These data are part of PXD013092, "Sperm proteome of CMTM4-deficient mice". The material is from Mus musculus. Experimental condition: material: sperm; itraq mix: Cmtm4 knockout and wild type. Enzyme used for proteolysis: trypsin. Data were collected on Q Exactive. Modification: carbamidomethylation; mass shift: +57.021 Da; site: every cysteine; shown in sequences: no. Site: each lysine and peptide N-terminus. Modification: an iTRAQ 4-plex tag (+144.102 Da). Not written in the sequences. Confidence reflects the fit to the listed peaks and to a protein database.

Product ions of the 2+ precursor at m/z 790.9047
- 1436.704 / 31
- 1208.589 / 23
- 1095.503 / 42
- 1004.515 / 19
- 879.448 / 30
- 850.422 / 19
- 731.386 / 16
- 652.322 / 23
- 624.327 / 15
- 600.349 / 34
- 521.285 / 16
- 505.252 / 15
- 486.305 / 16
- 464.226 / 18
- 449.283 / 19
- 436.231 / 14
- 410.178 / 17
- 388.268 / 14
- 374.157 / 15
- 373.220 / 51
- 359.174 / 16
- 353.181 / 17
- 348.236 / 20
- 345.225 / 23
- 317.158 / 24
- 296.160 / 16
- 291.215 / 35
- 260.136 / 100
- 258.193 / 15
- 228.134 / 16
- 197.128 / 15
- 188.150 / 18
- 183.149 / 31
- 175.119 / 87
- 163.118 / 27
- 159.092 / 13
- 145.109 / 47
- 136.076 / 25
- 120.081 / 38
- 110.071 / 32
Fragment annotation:
m/z 175.119: y1+ +R
m/z 850.422: y6+
m/z 1095.503: y8+ +NM
m/z 1208.589: y9+ +I
m/z 260.136: b1+ +D
m/z 373.220: b2+ +I
m/z 486.305: b3+ +I
m/z 600.349: b4+ +N
m/z 731.386: b5+ +M
m/z 410.178: y3-NH3+
m/z 345.225: a2+
m/z 228.134: int IN
m/z 359.174: int INM
m/z 110.071: imm. H
m/z 120.081: imm. F
m/z 136.076: imm. Y
m/z 145.109: tag ion
Hits:
  DIINMLFYHDR: confident
Mods: only the fixed ones
Chemical formula: C69[13C]3H109N18[15N]O19S
Calculated mass: 1579.7939 Da
Precursor error: +0.6 ppm
Backbone bonds with an ion: 6 of 10
Observed mass: 1579.795 Da